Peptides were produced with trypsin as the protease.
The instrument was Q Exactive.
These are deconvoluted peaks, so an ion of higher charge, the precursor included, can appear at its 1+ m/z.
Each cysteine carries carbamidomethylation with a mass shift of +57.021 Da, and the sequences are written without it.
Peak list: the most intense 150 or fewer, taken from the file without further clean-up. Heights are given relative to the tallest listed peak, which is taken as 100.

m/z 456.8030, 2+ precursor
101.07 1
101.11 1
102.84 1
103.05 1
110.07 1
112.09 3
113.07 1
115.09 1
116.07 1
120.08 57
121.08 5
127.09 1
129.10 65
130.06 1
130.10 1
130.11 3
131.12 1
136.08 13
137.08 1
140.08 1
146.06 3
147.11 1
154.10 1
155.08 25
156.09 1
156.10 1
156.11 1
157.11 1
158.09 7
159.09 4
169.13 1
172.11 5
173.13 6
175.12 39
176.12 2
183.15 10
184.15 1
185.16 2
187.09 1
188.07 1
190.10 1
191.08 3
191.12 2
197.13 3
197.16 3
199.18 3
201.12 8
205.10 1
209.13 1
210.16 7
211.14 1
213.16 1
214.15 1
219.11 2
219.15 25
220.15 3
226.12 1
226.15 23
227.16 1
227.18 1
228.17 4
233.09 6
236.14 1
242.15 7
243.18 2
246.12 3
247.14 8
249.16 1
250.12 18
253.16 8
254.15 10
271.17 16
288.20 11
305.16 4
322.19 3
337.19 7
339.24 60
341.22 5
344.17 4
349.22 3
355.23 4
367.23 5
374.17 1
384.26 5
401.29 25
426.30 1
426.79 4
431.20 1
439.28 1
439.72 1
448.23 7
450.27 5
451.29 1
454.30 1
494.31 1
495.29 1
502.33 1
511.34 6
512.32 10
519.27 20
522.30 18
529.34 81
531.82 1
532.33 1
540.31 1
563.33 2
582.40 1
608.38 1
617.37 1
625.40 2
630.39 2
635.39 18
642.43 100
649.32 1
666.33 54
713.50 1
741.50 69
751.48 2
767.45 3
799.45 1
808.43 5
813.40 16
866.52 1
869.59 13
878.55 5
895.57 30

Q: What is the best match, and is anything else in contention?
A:
  KAALAGLLR (prob. 99%)

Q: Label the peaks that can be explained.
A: 101.11 (a1+), 112.09 (Imm-R-NH3), 157.11 (y1-H2O+), 158.09 (y1-NH3+), 175.12 (y1+), 176.12 (y1+ M+1), 219.15 (b5-H2O++), 242.15 (internal-LAG), 243.18 (a3+), 253.16 (b3-H2O+), 254.15 (b3-NH3+), 271.17 (b3+), 288.20 (y2+), 355.23 (internal-LAGL), 367.23 (b4-NH3+), 384.26 (b4+), 401.29 (y3+), 494.31 (b6-H2O+), 495.29 (b6-NH3+), 512.32 (b6+), 529.34 (y5+), 608.38 (b7-NH3+), 625.40 (b7+), 642.43 (y6+)

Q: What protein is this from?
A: Uncharacterized protein KIAA1614 (KIAA1614, Q5VZ46), residues 824 to 832.